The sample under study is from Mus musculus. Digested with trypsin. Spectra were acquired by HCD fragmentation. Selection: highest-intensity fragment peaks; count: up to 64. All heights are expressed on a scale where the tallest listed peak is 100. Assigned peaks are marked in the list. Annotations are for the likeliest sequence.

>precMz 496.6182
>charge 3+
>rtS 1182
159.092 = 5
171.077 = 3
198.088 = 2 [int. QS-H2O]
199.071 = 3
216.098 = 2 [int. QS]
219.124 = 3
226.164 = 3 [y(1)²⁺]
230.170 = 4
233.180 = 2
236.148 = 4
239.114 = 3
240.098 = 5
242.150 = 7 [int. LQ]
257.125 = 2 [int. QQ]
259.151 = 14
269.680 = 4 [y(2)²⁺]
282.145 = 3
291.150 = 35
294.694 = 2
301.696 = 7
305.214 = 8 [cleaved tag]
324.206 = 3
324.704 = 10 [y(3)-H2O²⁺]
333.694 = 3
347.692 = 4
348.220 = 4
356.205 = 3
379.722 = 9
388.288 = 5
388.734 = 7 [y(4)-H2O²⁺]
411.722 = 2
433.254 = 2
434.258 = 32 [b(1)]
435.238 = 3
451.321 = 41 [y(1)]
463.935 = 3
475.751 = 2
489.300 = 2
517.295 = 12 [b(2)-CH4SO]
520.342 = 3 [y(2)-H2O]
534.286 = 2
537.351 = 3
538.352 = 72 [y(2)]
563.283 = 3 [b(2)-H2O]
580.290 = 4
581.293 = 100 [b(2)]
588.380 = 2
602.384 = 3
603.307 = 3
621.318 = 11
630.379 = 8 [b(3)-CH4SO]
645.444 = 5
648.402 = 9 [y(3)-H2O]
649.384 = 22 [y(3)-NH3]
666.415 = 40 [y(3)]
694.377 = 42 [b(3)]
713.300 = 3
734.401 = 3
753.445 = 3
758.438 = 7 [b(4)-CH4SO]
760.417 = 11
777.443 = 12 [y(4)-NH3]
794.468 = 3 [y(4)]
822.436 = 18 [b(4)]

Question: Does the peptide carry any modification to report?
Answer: Yes. To be listed: a TMTpro tag on the N-terminus, oxidation on M2 and a TMTpro tag on K7.

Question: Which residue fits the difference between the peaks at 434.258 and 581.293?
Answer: The gap equals 147.035 and corresponds to methionine (M) with oxidation, which has a residue mass of 147.035.

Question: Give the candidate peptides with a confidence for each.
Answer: [TMTpro]-EM[Oxidation]LQQSK[TMTpro] (confidence 0.99)

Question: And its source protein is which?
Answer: Heat shock protein HSP 90-alpha (Hsp90aa1, P07901), residues 402 to 408 (not unique: other genes encoding it, 1).

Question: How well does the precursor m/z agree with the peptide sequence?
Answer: The m/z calculates to 496.6176, so the error is +1.1 ppm.